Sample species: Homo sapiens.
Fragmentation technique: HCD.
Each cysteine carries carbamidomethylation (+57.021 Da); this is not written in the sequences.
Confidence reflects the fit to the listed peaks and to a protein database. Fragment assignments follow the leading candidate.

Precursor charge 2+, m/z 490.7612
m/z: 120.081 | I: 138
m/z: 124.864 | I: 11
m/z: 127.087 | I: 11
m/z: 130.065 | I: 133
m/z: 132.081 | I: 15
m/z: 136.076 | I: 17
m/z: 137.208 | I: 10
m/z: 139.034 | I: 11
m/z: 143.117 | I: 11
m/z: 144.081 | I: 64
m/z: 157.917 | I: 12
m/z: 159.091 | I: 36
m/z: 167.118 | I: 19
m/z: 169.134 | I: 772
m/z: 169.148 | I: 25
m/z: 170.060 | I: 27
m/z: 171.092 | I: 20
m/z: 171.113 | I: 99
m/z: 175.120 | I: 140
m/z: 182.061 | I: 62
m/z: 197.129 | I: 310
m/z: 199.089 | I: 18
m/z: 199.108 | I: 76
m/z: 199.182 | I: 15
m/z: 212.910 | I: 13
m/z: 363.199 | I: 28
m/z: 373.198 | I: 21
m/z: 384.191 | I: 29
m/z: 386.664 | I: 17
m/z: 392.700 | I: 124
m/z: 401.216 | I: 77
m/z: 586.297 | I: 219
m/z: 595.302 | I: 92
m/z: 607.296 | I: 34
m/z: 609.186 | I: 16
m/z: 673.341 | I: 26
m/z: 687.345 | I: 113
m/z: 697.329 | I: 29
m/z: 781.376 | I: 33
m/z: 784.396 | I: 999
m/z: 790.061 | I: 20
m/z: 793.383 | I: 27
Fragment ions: {"y7": 784.396, "a2": 169.134, "b2": 197.129, "y5": 586.297, "y1": 175.120, "y7^2": 392.700, "y6": 687.345, "internal PT-28": 171.113, "y3": 401.216, "internal PT": 199.108, "y3-17": 384.191}
Sequence: PVPTGQPER (prob. 99%)
Calculated mass: 979.5087 Da
Bond coverage: 5 of 8